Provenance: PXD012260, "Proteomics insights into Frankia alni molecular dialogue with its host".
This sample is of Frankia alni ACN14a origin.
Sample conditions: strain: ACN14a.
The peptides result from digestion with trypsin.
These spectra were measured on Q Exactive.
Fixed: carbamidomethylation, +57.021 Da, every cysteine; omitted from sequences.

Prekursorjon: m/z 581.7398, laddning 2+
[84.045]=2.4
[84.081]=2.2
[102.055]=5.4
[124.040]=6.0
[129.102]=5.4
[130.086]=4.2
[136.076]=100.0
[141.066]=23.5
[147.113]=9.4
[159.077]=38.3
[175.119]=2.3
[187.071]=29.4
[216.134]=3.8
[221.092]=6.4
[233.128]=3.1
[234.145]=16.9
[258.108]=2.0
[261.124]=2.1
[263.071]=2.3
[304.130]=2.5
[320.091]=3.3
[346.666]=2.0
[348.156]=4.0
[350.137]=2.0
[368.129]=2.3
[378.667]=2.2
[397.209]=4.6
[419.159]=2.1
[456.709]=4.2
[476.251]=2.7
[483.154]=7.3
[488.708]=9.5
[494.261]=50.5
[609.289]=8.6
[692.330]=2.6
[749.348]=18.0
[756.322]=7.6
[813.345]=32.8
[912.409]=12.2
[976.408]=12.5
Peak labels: 84.045 (imm E-H2O), 84.081 (imm K-NH3), 102.055 (imm E), 129.102 (y1-H2O), 130.086 (y1-NH3), 136.076 (imm Y), 147.113 (y1), 159.077 (a2), 187.071 (b2), 216.134 (y2-H2O), 221.092 (internal YG), 233.128 (internal PY-CO), 234.145 (y2), 261.124 (internal PY), 263.071 (internal M[+15.9949]D), 320.091 (internal GM[+15.9949]D), 346.666 (y6-CH4SO 2+), 348.156 (internal PYS), 350.137 (b3), 368.129 (internal YGM[+15.9949]), 378.667 (y6 2+), 397.209 (y3), 456.709 (y8-CH4SO 2+), 476.251 (y4-H2O), 483.154 (internal YGM[+15.9949]D), 488.708 (y8 2+), 494.261 (y4), 609.289 (y5), 692.330 (y6-CH4SO), 749.348 (y7-CH4SO), 756.322 (y6), 813.345 (y7), 912.409 (y8-CH4SO), 976.408 (y8)
Top hit: GEYGM[+15.9949]DPYSK
Match probability: 99%
Mods: oxidation on M5
Calculated mass: 1161.4648 Da
Precursor error: +0.2 ppm
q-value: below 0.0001
Protein match: ATP-dependent Clp protease proteolytic subunit (clpP, Q0RPH2)
Precursor neutral mass: 1161.465 Da